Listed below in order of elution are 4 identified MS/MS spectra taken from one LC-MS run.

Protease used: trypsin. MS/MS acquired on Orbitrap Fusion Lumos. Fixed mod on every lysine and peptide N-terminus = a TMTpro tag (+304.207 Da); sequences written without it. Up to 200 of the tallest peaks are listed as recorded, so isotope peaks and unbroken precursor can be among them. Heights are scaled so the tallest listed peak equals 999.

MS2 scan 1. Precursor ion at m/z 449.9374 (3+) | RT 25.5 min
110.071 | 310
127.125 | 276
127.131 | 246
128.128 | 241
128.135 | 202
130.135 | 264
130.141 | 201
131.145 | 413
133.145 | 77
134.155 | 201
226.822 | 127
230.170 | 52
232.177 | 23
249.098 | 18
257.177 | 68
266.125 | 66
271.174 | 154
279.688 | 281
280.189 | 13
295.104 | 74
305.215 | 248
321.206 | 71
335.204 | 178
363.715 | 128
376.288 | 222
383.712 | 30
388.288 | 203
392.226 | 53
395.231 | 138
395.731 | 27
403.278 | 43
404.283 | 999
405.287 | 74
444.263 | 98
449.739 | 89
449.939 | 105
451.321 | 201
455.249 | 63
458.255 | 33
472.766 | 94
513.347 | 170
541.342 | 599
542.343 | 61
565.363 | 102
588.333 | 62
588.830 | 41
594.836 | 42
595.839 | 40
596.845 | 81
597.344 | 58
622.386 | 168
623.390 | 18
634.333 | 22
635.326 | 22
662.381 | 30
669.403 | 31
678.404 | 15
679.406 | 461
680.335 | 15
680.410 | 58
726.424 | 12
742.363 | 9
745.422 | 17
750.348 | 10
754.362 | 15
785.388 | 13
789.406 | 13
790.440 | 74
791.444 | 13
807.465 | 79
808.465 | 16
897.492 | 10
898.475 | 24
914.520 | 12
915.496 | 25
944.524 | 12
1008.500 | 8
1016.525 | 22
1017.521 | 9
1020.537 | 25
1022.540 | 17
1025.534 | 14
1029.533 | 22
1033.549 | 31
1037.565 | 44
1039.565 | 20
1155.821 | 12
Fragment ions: 565.363 = y2 +NK, 622.386 = y3 +G, 679.406 = y4 +G, 807.465 = y5 +Q, 944.524 = y6 +H, 472.766 = y6 2+, 404.283 = b1 +V, 541.342 = b2 +H, 271.174 = b2 2+, 669.403 = b3 +Q, 335.204 = b3 2+, 726.424 = b4 +G, 363.715 = b4 2+, 392.226 = b5 2+ +G, 897.492 = b6 +N, 662.381 = y4-NH3, 790.440 = y5-NH3, 383.712 = b5-NH3 2+, 376.288 = a1, 513.347 = a2, 444.263 = precursor-NH3 3+, 449.939 = precursor 3+, 266.125 = internal-HQ, 110.071 = Imm-H, 305.215 = tag ion, 127.125 = reporter ion, 127.131 = reporter ion, 128.128 = reporter ion, 128.135 = reporter ion, 130.135 = reporter ion, 130.141 = reporter ion, 131.145 = reporter ion, 133.145 = reporter ion, 134.155 = reporter ion, 405.287 = b1 iso1, 542.343 = b2 iso1, 623.390 = y3 iso1, 680.410 = y4 iso1, 791.444 = y5-NH3 iso1, 808.465 = y5 iso1
Sequence: VHQGGNK
Confidence: near certain, 99%
Other candidates: none in contention
Monoisotopic mass: 1346.7916 Da; Mass error: -0.9 ppm; Measured neutral mass: 1346.790 Da; Stretches of unproven order: none

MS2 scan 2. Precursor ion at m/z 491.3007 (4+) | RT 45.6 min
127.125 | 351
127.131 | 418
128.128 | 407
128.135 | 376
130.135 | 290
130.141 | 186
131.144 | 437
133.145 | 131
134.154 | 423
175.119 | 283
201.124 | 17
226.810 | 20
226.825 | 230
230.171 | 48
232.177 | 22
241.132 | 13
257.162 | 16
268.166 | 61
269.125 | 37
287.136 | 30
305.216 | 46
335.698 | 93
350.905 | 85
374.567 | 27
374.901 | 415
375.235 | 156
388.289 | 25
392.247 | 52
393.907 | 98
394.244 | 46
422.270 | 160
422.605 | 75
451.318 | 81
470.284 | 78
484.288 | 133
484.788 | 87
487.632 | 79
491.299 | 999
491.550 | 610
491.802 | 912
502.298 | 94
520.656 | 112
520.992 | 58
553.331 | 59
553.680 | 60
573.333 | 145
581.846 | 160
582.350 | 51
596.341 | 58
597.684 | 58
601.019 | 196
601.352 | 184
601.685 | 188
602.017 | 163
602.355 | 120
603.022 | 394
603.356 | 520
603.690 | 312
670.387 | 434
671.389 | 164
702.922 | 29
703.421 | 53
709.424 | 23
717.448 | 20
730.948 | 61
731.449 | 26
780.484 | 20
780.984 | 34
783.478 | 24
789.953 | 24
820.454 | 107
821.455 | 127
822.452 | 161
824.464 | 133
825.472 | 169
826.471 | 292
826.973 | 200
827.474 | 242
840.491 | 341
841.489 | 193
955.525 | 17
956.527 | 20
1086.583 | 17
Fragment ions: 175.119 = y1 +R, 502.298 = y4 +VVE, 573.333 = y5 +A, 670.387 = y6 +P, 335.698 = y6 2+, 783.478 = y7 +I, 392.247 = y7 2+, 840.491 = y8 +G, 955.525 = y9 +D, 374.901 = b4 3+, 393.907 = b5 3+ +G, 730.948 = b8 2+ +IPA, 487.632 = b8 3+, 780.484 = b9 2+ +V, 520.656 = b9 3+, 553.680 = b10 3+ +V, 287.136 = y2-NH3, 484.288 = y4-H2O, 553.331 = b4-NH3 2+, 581.846 = b5-NH3 2+, 491.299 = precursor 4+, 268.166 = internal-GIP, 305.216 = tag ion, 127.125 = reporter ion, 127.131 = reporter ion, 128.128 = reporter ion, 128.135 = reporter ion, 130.135 = reporter ion, 130.141 = reporter ion, 131.144 = reporter ion, 133.145 = reporter ion, 134.154 = reporter ion, 375.235 = b4 3+ iso1, 394.244 = b5 3+ iso1, 491.550 = precursor 4+ iso1, 491.802 = precursor 4+ iso2, 520.992 = b9 3+ iso1, 582.350 = b5-NH3 2+ iso1, 671.389 = y6 iso1, 731.449 = b8 2+ iso1, 780.984 = b9 2+ iso1, 841.489 = y8 iso1, 956.527 = y9 iso1
Sequence: RNKDGIPAVVER
Confidence: near certain, 99%
Other candidates: none in contention
Monoisotopic mass: 1961.1667 Da; Mass error: +3.5 ppm; Measured neutral mass: 1961.174 Da; Stretches of unproven order: R1-K3

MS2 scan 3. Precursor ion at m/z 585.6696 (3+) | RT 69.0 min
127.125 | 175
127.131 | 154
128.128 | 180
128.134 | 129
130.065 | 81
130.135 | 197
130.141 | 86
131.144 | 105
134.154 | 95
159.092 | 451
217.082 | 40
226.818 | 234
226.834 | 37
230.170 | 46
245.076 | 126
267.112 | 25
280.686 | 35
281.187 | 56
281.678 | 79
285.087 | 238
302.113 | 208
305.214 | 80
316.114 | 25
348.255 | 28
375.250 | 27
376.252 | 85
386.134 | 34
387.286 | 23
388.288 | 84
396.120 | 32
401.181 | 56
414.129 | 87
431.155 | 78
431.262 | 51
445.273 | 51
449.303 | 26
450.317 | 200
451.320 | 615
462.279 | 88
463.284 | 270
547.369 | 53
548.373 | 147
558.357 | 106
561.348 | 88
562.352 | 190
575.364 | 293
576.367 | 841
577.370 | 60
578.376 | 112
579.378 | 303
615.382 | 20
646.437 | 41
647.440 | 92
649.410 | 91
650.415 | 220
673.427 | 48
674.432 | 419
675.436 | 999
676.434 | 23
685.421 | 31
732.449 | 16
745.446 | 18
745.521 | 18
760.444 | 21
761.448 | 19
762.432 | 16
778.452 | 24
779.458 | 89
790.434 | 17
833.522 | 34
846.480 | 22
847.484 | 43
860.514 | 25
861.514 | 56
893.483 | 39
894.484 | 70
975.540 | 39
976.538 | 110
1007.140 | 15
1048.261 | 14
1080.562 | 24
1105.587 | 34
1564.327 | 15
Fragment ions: 451.320 = y1 +K, 579.378 = y2 +Q, 650.415 = y3 +A, 779.458 = y4 +E, 894.484 = y5 +D, 1080.562 = y6 +W, 376.252 = b1 +A, 463.284 = b2 +S, 576.367 = b3 +L, 675.436 = b4 +V, 861.514 = b5 +W, 976.538 = b6 +D, 1105.587 = b7 +E, 562.352 = y2-NH3, 281.678 = y2-NH3 2+, 761.448 = y4-H2O, 762.432 = y4-NH3, 445.273 = b2-H2O, 558.357 = b3-H2O, 348.255 = a1, 548.373 = a3, 647.440 = a4, 833.522 = a5, 217.082 = internal-DE-CO, 245.076 = internal-DE, 302.113 = internal-WD, 316.114 = internal-DEA, 401.181 = internal-VWD, 431.155 = internal-WDE, 159.092 = Imm-W, 305.214 = tag ion, 127.125 = reporter ion, 127.131 = reporter ion, 128.128 = reporter ion, 128.134 = reporter ion, 130.135 = reporter ion, 130.141 = reporter ion, 131.144 = reporter ion, 134.154 = reporter ion, 577.370 = b3 iso1, 676.434 = b4 iso1
Sequence: ASLVWDEAQK
Confidence: near certain, 99%
Other candidates: none in contention
Monoisotopic mass: 1753.9860 Da; Mass error: +0.6 ppm; Measured neutral mass: 1753.987 Da; Stretches of unproven order: none

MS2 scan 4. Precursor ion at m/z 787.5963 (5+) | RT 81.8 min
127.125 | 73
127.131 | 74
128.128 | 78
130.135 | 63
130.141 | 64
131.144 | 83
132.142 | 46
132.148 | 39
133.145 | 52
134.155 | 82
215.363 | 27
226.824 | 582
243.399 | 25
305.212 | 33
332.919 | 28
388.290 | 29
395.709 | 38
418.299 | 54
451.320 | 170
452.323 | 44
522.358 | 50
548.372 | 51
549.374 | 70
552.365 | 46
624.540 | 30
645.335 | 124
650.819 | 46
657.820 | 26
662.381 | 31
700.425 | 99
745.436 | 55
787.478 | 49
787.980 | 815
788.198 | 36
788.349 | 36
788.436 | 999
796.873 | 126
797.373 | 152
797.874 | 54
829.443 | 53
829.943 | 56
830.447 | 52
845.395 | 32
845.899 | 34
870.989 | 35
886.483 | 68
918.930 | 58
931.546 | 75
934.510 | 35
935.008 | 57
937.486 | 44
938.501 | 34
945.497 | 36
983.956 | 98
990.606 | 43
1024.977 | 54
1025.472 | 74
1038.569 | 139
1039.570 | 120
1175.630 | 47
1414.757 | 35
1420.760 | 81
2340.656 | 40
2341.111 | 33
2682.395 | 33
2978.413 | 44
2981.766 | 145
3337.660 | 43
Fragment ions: 1038.569 = y10, 1175.630 = y11 +H, 829.443 = y16 2+, 934.510 = y18 2+ +PL, 937.486 = b6, 650.819 = b9 2+ +PEH, 796.873 = b11 2+ +YE, 845.395 = b12 2+ +P, 918.930 = b13 2+ +F, 1024.977 = b15-H2O 2+, 305.212 = tag ion, 127.125 = reporter ion, 127.131 = reporter ion, 128.128 = reporter ion, 130.135 = reporter ion, 130.141 = reporter ion, 131.144 = reporter ion, 132.142 = reporter ion, 132.148 = reporter ion, 133.145 = reporter ion, 134.155 = reporter ion, 797.373 = b11 2+ iso1, 797.874 = b11 2+ iso2, 829.943 = y16 2+ iso1, 830.447 = y16 2+ iso2, 845.899 = b12 2+ iso1, 935.008 = y18 2+ iso1, 1025.472 = b15-H2O 2+ iso1, 1039.570 = y10 iso1
Sequence: MAEGPFPEHYEPFETPLGTNPLHPNVISNPAAR
Confidence: very likely, 90%
Other candidates: none in contention
Monoisotopic mass: 3932.9480 Da; Mass error: -0.7 ppm; Measured neutral mass: 3932.945 Da; Stretches of unproven order: M1-F6, P7-H9, Y10-E11, E14-T15, P16-L17, G18-L22, P24-R33